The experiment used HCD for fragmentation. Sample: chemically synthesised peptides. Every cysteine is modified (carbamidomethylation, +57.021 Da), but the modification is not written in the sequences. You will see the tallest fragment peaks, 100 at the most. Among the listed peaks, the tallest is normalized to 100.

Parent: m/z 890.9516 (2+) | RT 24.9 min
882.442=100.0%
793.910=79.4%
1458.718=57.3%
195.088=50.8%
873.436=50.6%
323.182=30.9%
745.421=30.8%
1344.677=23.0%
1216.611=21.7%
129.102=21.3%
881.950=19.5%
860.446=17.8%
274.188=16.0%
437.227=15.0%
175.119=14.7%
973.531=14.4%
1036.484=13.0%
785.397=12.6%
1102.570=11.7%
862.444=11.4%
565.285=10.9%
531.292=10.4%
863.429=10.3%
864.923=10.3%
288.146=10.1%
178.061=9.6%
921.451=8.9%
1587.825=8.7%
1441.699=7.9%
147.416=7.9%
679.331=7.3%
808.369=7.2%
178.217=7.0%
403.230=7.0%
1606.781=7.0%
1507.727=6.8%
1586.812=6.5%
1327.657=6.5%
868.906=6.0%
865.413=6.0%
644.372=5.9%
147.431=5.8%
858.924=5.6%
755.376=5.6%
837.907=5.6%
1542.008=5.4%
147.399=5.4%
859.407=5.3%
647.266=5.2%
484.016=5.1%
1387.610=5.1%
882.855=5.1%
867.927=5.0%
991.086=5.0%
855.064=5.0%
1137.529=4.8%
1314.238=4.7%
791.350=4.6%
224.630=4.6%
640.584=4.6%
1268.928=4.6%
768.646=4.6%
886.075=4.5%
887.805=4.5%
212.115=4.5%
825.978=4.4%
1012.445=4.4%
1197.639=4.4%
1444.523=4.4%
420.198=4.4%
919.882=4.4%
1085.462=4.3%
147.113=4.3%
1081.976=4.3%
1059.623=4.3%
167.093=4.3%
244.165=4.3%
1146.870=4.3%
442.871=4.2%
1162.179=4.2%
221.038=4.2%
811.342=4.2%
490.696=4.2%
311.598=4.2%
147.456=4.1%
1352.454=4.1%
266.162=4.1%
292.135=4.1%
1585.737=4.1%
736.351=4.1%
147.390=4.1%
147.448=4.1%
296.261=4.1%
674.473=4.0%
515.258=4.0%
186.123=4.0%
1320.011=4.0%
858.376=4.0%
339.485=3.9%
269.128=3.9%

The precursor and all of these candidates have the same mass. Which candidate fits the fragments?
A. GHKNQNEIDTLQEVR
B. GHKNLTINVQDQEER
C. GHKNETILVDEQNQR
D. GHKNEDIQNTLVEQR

Answer: A
In terms of matched b and y ions, the counts are 26 for A, 10 for B, 10 for C and 15 for D.

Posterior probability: 99%
Labelled peaks: 882.442 (precursor-NH3^2+); 793.910 (y13^2+); 1458.718 (y12); 195.088 (b2); 323.182 (b3); 745.421 (y6); 1344.677 (y11); 1216.611 (y10); 881.950 (precursor-H2O^2+); 860.446 (y7); 274.188 (y2); 437.227 (b4); 175.119 (y1); 973.531 (y8); 1036.484 (b9); 785.397 (y13-NH3^2+); 1102.570 (y9); 862.444 (y14^2+); 565.285 (b5); 531.292 (y4); 921.451 (b8); 1587.825 (y13 M+1); 1441.699 (y12-NH3); 679.331 (b6); 808.369 (b7); 403.230 (y3); 1606.781 (b14); 1507.727 (b13); 1586.812 (y13); 1327.657 (y11-NH3); 644.372 (y5); 1137.529 (b10); 791.350 (b7-NH3); 420.198 (b4-NH3); 167.093 (a2); 266.162 (HK internal)